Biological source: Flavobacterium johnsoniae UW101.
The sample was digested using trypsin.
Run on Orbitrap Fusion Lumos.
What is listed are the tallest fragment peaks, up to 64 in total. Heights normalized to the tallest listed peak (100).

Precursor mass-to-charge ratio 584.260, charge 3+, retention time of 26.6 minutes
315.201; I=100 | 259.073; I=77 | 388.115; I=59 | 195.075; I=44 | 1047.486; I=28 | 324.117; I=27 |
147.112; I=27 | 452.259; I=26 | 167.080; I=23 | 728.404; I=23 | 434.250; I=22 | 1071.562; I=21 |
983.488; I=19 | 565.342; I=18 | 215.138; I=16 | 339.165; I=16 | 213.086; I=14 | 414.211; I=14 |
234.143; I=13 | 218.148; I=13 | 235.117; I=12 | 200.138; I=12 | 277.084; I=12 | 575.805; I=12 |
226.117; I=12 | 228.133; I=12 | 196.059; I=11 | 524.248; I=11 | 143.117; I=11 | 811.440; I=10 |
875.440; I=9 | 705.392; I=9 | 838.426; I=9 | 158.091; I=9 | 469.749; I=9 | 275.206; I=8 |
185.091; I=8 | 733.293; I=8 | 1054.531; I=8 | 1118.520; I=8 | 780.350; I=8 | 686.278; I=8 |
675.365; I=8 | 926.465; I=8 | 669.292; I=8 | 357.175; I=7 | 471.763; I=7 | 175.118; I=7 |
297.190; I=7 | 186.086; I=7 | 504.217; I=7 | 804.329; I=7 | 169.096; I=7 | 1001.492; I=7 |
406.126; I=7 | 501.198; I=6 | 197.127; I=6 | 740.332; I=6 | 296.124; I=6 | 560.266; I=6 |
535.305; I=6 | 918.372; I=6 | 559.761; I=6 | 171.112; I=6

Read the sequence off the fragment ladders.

The uncharged mass of the precursor at m/z 584.260 (3+) is 1749.758 Da.

With water plus a proton (19.018) as the starting point, the y ladder from the C-terminus reads:
y1 147.112: +128.094 = K
y2 218.148: +71.036 = A
y3 315.201: +97.053 = P
y4 452.259: +137.058 = H
y5 565.342: +113.083 = L/I
y6 728.404: +163.062 = Y
y7 875.440: +147.036 = M(+15.99)
y9 1047.486: +172.046 = a gap, perhaps D + G
y10 1118.520: +71.034 = A
Intact peptide (MH+) less the final y ion: 632.25 = an unassigned stretch

b-ion series, N-terminus onward, starting at 1.007 (a proton):
b2 277.084: +276.077 = a gap, perhaps E + M(+15.99)
b3 406.126: +129.042 = E

Across the two ladders, b 406.126 to the complement of y 1118.520: 227.13 = a gap, perhaps A + R, or L/I + N, or Q + V

Sequence with mass gaps: <gap 276.077>E<gap 227.13>A<gap 172.046>M[Oxidation]YLHPAK. Leu and Ile weigh the same, so both are written L.

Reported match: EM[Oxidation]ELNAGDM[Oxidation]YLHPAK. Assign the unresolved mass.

Gap 276.077 -> EM[Oxidation] (276.078)
Gap 227.13 -> LN (227.127)
Gap 172.046 -> GD (172.048)
Whole peptide: calculated 1749.770 Da, measured 1749.758.

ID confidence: secure
Assignments: 147.112 is y1, 158.091 is NA-CO internal, 169.096 is PA internal, 186.086 is NA internal, 200.138 is y2-H2O, 213.086 is b2-CH4SO, 218.148 is y2, 228.133 is LN internal, 235.117 is HP internal, 259.073 is b2-H2O, 277.084 is b2, 297.190 is y3-H2O, 315.201 is y3, 339.165 is ELN-H2O internal, 357.175 is ELN internal, 388.115 is b3-H2O, 406.126 is b3, 414.211 is YLH internal, 434.250 is y4-H2O, 452.259 is y4, 501.198 is b4-H2O, 524.248 is y9(2+), 559.761 is y10(2+), 560.266 is y10(2+) M+1, 565.342 is y5, 686.278 is b6-H2O, 728.404 is y6, 811.440 is y7-CH4SO, 875.440 is y7, 926.465 is y8-CH4SO, 983.488 is y9-CH4SO, 1047.486 is y9, 1054.531 is y10-CH4SO, 1118.520 is y10